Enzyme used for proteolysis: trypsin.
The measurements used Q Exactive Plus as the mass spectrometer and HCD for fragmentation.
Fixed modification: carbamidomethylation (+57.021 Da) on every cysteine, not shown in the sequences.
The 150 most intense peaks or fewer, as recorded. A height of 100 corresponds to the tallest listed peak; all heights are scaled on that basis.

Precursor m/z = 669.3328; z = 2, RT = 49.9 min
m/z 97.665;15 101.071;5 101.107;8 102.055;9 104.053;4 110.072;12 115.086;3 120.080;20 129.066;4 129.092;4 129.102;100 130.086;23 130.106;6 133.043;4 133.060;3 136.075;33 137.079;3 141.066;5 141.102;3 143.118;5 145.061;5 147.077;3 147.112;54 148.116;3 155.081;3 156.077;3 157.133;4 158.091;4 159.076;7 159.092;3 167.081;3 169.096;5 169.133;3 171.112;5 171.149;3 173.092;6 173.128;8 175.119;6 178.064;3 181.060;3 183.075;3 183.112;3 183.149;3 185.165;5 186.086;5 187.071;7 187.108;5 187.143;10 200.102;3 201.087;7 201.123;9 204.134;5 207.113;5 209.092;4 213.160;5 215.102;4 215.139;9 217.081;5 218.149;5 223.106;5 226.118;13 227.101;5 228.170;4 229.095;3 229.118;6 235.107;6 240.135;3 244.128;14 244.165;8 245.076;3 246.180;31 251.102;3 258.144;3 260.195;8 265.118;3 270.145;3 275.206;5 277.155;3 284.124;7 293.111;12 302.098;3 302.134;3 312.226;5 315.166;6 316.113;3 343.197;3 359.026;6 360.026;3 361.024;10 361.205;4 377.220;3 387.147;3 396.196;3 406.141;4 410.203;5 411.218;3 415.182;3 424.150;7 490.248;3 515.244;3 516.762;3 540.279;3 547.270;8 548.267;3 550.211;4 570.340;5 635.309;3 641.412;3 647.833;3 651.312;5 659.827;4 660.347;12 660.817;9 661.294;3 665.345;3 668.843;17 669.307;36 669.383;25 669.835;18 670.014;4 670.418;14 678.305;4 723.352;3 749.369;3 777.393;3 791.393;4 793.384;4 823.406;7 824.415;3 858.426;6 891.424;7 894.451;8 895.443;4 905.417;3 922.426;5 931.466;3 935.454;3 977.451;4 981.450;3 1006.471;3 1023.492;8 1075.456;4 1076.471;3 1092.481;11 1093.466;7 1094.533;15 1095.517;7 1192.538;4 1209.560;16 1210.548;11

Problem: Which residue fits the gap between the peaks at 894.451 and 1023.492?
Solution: With a residue mass of 129.043, glutamate (E) matches the gap of 129.041.

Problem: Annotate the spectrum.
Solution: 147.112 [y1], 246.180 [y2], 361.205 [y3], 490.248 [y4], 547.270 [y5], 660.347 [y6], 894.451 [y8], 1023.492 [y9], 1094.533 [y10], 1209.560 [y11], 244.128 [b2], 315.166 [b3], 515.244 [b5], 678.305 [b6], 791.393 [b7], 396.196 [b7++], 977.451 [b9], 1092.481 [b10], 129.102 [y1-H2O], 130.086 [y1-NH3], 228.170 [y2-H2O], 343.197 [y3-H2O], 1006.471 [y9-NH3], 1192.538 [y11-NH3], 226.118 [b2-H2O], 227.101 [b2-NH3], 1075.456 [b10-NH3], 101.107 [a1], 660.817 [precursor-NH3++], 302.098 [internal GED], 316.113 [internal DAE], 387.147 [internal DAEA], 415.182 [internal LGED], 102.055 [Imm-E], 136.075 [Imm-Y], 130.106 [y1-H2O isotope], 137.079 [Imm-Y isotope], 148.116 [y1 isotope]

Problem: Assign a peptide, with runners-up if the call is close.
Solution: KDAEAYLGEDVK
ID confidence: high, 99%